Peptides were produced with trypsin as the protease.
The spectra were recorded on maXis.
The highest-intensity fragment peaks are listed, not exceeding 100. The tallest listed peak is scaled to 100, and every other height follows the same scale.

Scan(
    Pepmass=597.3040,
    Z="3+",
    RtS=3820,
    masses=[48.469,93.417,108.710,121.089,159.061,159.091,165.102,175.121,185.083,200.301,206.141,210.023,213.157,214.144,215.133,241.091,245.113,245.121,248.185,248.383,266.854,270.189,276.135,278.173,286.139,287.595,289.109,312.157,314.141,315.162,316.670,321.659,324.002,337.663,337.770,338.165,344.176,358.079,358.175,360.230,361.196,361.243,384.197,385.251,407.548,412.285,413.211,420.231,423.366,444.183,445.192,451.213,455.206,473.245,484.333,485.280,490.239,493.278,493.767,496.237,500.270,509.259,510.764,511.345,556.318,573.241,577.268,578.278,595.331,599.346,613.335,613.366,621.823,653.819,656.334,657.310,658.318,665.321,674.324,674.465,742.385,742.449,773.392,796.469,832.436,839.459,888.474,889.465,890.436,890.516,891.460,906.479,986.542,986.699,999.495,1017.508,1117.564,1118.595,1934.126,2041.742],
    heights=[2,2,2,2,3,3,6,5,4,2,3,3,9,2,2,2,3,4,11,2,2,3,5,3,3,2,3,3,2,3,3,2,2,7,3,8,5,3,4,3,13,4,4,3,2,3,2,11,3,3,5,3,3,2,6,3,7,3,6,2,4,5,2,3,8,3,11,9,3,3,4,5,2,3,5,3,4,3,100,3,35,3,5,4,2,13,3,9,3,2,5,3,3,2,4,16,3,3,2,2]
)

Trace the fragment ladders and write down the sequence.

Precursor m/z 597.3040, charge 3+, neutral mass 1788.890 Da.

y series read C-terminus first; origin at water plus a proton (19.018):
y1 175.121: +156.103 = R
y2 361.196: +186.075 = W
y3 490.239: +129.043 = E
y4 577.268: +87.029 = S
y5 674.324: +97.056 = P
y6 773.392: +99.068 = V
The last y ion falls 1016.51 short of MH+, which corresponds to an unassigned stretch

With a proton (1.007) as the starting point, the b ladder from the N-terminus reads:
b ion 485.280: +484.273 = an unassigned stretch
b ion 556.318: +71.038 = A
b ion 613.335: +57.017 = G
b ion 742.385: +129.050 = E
b ion 889.465: +147.080 = F
b ion 1017.508: +128.043 = Q

These steps get as far as <gap 484.273>AGEFQVPSEWR, leaving the gaps open.

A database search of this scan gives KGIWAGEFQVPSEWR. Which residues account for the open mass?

484.273 = KGIW (calculated 484.280)
The whole peptide comes to 1788.895 Da, against 1788.890 measured.

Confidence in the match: 0.99
Fragment assignments: y5 (674.324), b7 (742.385), b9 (1017.508), y2 (361.196), y4 (577.268), b8 (889.465), b5 (556.318), y5++ (337.663), y3 (490.239), y1 (175.121), y6 (773.392), y2-NH3 (344.176), b9++ (509.259), b6 (613.335), b9-H2O (999.495), y5-NH3 (657.310), W immonium (159.091), b4 (485.280), b6-H2O (595.331), internal-WAGE (444.183)